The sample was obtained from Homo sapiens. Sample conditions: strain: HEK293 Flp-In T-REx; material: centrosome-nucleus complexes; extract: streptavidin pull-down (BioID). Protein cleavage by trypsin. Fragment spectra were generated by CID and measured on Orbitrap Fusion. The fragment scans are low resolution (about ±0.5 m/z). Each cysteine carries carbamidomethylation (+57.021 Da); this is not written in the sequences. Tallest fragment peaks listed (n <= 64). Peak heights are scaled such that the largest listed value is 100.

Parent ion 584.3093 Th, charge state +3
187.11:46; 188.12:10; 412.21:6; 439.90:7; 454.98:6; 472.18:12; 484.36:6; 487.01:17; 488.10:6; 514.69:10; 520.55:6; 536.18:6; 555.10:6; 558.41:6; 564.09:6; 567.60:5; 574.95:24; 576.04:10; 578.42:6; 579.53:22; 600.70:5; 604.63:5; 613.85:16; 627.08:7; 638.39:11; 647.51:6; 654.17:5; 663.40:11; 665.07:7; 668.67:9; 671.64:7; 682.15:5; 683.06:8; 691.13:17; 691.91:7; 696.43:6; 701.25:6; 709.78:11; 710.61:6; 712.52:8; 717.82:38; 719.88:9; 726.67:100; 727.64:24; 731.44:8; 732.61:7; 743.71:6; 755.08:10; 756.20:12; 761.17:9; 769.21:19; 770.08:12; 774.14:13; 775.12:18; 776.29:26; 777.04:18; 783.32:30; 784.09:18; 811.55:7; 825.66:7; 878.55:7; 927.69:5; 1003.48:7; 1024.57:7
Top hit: HGYEKPTPIQTQAIPA [low, 50%]; alternatively another sequence or form [low, 50%]
Annotation:
187.11: y2
487.01: b4
488.10: b4 M+1
627.08: b11++
691.13: b12++
712.52: b6
717.82: b13-H2O++ or b13-NH3++
726.67: b13++
774.14: b14-H2O++
783.32: b14++